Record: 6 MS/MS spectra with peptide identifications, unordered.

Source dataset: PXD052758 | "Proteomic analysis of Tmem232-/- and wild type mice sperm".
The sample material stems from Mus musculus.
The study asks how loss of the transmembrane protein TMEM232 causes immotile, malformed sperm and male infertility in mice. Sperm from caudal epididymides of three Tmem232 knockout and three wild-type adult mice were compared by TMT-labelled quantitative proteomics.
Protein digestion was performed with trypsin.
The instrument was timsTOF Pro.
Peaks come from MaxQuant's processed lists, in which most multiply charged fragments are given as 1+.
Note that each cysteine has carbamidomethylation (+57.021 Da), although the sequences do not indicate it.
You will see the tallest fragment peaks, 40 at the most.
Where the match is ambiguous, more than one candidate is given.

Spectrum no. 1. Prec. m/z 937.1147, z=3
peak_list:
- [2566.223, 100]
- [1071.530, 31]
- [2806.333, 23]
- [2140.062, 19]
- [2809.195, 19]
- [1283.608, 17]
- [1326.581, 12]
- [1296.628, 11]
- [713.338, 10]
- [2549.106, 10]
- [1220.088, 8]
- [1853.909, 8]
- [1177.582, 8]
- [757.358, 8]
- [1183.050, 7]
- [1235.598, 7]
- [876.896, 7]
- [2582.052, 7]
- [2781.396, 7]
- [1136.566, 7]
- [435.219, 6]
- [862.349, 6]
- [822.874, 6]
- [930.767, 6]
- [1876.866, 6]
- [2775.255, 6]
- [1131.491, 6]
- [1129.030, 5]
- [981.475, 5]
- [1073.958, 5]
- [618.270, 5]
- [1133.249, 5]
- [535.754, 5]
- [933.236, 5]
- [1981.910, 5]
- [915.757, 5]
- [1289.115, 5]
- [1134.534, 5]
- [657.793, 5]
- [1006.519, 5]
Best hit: GWPDVDQSAPLFAEPQPPELADHHR (probable, 90%)
Calculated monoisotopic mass: 2808.3256 Da
Taxon: Mus musculus
Residues whose order the peaks leave open: G1-W2, P3-D4, V5-D6, S8-A9, P10-A13, P15-Q16, P17-R25
Fragment assignments: 1071.530 is y9, 1296.628 is y11, 713.338 is y12^2, 1853.909 is y16, 1006.519 is y18^2, 2140.062 is y19, 1177.582 is y21^2, 2566.223 is y23, 1283.608 is y23^2, 618.270 is y5-NH3

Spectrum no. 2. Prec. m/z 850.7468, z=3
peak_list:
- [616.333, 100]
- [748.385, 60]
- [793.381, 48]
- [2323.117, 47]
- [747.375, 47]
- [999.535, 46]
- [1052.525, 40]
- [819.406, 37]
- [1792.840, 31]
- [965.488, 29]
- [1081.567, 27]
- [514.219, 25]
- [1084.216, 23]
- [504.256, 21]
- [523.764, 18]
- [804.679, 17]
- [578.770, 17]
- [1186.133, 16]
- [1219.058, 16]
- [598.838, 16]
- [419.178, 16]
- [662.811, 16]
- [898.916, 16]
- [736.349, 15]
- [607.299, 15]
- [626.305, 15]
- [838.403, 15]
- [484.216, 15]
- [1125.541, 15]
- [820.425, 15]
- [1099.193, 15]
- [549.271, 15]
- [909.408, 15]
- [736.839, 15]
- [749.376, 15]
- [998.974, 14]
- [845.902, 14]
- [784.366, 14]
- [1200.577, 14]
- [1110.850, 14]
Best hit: IDSDTLICHTITQSFAMGSISPR (probable, 90%)
Calculated monoisotopic mass: 2549.2254 Da
Taxon: Mus musculus
Residues whose order the peaks leave open: D2-I7, C8-H9, I11-Q13, F15-A16, G18-R23
Fragment assignments: 616.333 is y6, 747.375 is y7, 965.488 is y9, 1052.525 is y10, 748.385 is y14^2, 1792.840 is y16, 1219.058 is y22^2, 578.770 is b10^2, 793.381 is b14^2, 514.219 is b5-H2O, 626.305 is b11-H2O^2, 784.366 is b14-H2O^2

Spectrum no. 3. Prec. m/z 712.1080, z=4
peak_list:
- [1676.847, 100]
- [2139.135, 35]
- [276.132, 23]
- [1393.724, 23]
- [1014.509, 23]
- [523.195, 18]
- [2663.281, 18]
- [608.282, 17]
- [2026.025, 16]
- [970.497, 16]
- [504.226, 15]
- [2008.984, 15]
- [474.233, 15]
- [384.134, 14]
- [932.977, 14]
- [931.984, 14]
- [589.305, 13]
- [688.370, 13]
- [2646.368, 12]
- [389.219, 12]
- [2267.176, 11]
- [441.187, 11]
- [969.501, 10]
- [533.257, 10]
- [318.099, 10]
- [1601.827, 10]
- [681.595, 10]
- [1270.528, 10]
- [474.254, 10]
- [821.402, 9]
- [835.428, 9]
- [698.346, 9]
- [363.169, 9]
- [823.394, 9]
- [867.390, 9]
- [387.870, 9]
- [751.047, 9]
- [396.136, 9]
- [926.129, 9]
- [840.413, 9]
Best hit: ALCSFQIYSVPWKGTHSLTKFSCK (probable, 90%)
Calculated monoisotopic mass: 2844.4091 Da
Taxon: Mus musculus
Residues whose order the peaks leave open: A1-F5, S9-V10, P11-W12, K13-H16, S17-K24
Fragment assignments: 970.497 is y8, 1393.724 is y12, 1676.847 is y14, 931.984 is y16^2, 2026.025 is y17, 2139.135 is y18, 2267.176 is y19, 688.370 is y12-H2O^2, 2008.984 is y17-NH3, 363.169 is internal-SFQ, 389.219 is internal-FQI, 523.195 is internal-CSFQ

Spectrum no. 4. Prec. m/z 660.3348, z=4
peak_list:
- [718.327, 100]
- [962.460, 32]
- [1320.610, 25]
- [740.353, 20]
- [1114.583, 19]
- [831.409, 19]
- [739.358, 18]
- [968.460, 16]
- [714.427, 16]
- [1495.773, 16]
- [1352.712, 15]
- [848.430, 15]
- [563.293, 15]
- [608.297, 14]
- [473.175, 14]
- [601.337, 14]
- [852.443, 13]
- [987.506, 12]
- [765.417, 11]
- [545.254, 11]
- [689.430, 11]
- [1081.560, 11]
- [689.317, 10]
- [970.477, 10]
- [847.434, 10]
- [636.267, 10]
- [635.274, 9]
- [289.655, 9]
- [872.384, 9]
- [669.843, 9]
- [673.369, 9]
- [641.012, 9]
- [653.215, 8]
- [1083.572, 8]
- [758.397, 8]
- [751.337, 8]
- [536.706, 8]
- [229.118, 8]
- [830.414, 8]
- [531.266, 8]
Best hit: NKHEMVIYEAASAIIHLPNCTAR (probable, 90%)
Calculated monoisotopic mass: 2637.3156 Da
Taxon: Mus musculus
Residues whose order the peaks leave open: N1-V6, Y8-A10, S12-I14, N19-R23
Fragment assignments: 718.327 is y6, 831.409 is y7, 968.460 is y8, 1081.560 is y9, 1352.712 is y12, 739.358 is b6, 852.443 is b7, 608.297 is b10^2, 641.012 is b17^3, 673.369 is b18^3

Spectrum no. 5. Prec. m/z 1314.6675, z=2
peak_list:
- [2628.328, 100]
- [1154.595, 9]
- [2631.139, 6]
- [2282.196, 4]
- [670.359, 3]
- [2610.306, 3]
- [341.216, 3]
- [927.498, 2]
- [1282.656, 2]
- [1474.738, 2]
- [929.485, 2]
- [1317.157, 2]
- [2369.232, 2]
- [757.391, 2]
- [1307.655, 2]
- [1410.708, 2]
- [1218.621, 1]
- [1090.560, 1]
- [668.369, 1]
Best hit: VCSPIISGLYQGAGAPGAGGFGAQAPPK (probable, 90%)
Calculated monoisotopic mass: 2627.3166 Da
Residues whose order the peaks leave open: V1-C2, P4-I6, G8-L9, G12-A13, G14-A15, P16-A18, G19-F21, G22-A25, P26-K28
Fragment assignments: 341.216 is y3, 668.369 is y7, 929.485 is y10, 1154.595 is y13, 1282.656 is y15, 1410.708 is y17, 2282.196 is y25, 2369.232 is y26, 670.359 is b6, 757.391 is b7, 927.498 is b9, 1090.560 is b10, 1218.621 is b11, 1474.738 is b15, 2628.328 is precursor

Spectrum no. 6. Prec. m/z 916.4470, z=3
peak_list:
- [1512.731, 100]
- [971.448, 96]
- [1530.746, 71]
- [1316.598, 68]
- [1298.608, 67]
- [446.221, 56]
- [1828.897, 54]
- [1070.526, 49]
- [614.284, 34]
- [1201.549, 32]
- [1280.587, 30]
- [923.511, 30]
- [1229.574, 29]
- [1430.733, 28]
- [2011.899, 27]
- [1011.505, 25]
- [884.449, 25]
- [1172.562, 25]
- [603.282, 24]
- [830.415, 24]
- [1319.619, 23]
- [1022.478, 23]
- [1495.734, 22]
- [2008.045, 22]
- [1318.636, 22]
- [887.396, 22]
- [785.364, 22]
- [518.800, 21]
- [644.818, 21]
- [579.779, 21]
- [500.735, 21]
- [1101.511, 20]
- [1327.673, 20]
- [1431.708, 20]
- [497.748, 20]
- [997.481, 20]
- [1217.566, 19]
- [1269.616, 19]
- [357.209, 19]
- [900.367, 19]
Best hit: M(+15.99)THIGETTLTGSALTFVSQYFSPDK (probable, 90%)
Calculated monoisotopic mass: 2746.3160 Da
Taxon: Mus musculus
Residues whose order the peaks leave open: M1-T8, S12-A13, S18-F21, S22-K25
Fragment assignments: 446.221 is y4, 971.448 is y8, 1070.526 is y9, 1217.566 is y10, 1318.636 is y11, 1431.708 is y12, 887.396 is b8, 500.735 is b9^2, 1101.511 is b10, 579.779 is b11^2, 1316.598 is b13, 1530.746 is b15, 614.284 is b12-H2O^2, 1298.608 is b13-H2O, 1512.731 is b15-H2O, 830.415 is b16-H2O^2